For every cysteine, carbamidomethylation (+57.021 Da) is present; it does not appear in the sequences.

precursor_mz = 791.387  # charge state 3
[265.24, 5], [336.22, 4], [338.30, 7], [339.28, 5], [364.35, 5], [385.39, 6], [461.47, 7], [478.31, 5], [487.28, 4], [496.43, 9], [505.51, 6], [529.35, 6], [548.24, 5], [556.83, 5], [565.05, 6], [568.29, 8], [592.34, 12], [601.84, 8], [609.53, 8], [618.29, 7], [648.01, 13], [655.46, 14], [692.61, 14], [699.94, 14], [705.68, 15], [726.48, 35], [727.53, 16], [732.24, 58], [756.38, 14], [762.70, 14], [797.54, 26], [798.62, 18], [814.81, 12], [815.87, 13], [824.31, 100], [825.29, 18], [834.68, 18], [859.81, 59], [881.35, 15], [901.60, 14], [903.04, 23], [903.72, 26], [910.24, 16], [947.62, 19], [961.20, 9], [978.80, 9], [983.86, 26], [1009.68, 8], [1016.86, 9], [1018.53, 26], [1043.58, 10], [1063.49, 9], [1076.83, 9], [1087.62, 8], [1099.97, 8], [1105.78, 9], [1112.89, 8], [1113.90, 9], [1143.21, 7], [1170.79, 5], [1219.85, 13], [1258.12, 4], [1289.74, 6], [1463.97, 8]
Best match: MAYLLIEEDIRDLAASDDYR
Confidence: very high, 99%
Elemental formula: C103H162N26O36S
Calculated mass: 2371.1366 Da
Explained intensity: 49%
Bonds covered: 10 of 19
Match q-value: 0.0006
From protein: Deoxynucleotidyltransferase terminal-interacting protein 1 (DNTTIP1, Q9H147)
Location: 265-284
Species: Homo sapiens
Order not fixed by the main ion series: M1-L4, E7-D9, I10-D12, D17-Y19
Interpreted peaks: b4-H2O at 461.47, y14+++ at 556.83, y4 at 568.29, b5 at 592.34, y11++ at 648.01, y5 at 655.46, y12++ or b6 at 705.68, y6 at 726.48, y6 M+1 at 727.53, b12++ at 732.24, y7 at 797.54, b14++ at 824.31, b7 or y14++ at 834.68, b15++ at 859.81, b16++ at 903.04, y16++ at 947.62, y18-H2O++ at 1076.83, b19++ at 1099.97

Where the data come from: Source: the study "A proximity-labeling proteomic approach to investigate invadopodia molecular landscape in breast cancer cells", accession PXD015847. The sample material stems from Homo sapiens. Recorded for this sample: strain: MDA-MB-231; material: cells; extract: avidin pulldown of biotinylated proteins. Proteins were subjected to digestion with trypsin. Which instrument? LTQ Orbitrap Velos. Fragment tolerance: 0.5 m/z.